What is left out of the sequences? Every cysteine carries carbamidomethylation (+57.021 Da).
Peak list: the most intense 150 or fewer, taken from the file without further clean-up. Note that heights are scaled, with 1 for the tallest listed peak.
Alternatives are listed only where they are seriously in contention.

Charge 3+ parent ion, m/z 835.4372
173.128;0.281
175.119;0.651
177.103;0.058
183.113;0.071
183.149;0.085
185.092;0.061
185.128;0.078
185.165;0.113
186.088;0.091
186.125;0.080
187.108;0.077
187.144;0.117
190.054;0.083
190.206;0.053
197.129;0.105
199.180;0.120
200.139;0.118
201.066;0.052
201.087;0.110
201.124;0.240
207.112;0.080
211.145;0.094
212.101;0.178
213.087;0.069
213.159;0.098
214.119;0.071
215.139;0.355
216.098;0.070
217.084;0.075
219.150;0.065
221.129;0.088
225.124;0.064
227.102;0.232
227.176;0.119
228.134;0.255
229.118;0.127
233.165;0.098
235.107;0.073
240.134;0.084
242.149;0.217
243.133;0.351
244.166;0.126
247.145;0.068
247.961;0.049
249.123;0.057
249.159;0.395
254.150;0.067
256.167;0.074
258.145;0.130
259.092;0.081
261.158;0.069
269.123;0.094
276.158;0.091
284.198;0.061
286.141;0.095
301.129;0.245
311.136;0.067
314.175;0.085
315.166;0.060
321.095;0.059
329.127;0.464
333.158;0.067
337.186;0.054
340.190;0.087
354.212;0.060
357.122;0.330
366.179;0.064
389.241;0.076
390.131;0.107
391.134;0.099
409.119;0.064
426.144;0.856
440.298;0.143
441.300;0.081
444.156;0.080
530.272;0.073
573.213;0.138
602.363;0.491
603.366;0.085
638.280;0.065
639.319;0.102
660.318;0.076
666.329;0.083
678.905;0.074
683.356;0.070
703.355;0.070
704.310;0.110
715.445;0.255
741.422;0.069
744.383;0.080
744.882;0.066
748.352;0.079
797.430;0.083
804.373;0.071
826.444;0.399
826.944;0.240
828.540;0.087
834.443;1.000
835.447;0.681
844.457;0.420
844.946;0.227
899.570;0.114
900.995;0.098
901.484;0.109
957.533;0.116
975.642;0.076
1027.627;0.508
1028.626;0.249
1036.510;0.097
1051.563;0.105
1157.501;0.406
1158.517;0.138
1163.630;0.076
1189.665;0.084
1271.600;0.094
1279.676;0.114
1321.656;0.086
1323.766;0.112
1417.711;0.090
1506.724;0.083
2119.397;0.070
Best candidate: CN[Ammonia-loss]VSFLLSEDGSGKGAALITAVGVR [more likely than not, 75%]; alternatively anything else [less likely, 25%]
Neutral mass: 2503.290 Da
Fragment matches: y1 = 175.119, y6 = 602.363, y7 = 715.445, y8 = 828.540, y9 = 899.570, y11 = 1027.627, y15^2+ = 678.905, y18^2+ = 844.457, y19^2+ = 900.995, y20^2+ = 957.533, b3 = 357.122, b4 = 444.156, b6 = 704.310, y24-H2O^2+ = 1163.630, b4-H2O = 426.144, b5-H2O = 573.213, a3 = 329.127, internal-AVG = 228.134, internal-AAL = 256.167, y6 M+1 = 603.366, y11 M+1 = 1028.626

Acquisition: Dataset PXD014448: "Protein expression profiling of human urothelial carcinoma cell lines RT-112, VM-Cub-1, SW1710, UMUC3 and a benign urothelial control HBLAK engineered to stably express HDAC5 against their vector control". Sample from Homo sapiens. The sample: strain: VM-CUB-1; material: cultured cells; genotype: empty vector control; health: urothelial carcinoma; medium: DMEM GlutaMAX with 10% fetal calf serum. The protein sample was treated with trypsin for digestion. Spectra from Q Exactive, fragmentation method HCD.